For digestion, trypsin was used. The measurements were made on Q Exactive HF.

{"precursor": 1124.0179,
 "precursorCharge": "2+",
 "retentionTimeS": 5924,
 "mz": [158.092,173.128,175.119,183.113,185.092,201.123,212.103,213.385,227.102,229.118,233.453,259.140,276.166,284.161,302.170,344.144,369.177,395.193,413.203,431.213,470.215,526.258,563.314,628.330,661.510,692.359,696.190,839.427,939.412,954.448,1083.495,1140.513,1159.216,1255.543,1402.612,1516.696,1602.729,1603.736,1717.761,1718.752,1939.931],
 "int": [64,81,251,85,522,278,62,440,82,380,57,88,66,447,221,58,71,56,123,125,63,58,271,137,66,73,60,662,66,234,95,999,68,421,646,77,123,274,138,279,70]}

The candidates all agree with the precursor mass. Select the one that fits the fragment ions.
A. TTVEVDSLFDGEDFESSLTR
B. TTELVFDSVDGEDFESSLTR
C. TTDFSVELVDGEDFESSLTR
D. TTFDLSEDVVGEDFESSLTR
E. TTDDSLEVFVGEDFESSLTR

Chosen: A (TTVEVDSLFDGEDFESSLTR).

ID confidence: firm
Peak labels: y1-NH3 = 158.092, internal-TV-CO = 173.128, y1 = 175.119, internal-TV-H2O = 183.113, b2-H2O = 185.092, internal-TV = 201.123, internal-VE = 229.118, y2-NH3 = 259.140, y2 = 276.166, b3-H2O = 284.161, b3 = 302.170, internal-EVD = 344.144, b4-H2O = 413.203, b4 = 431.213, y5 = 563.314, y6 = 692.359, y7 = 839.427, y8 = 954.448, y9 = 1083.495, y10 = 1140.513, y11 = 1255.543, y12 = 1402.612, y14 = 1602.729, y15 = 1717.761, y15 isotope = 1718.752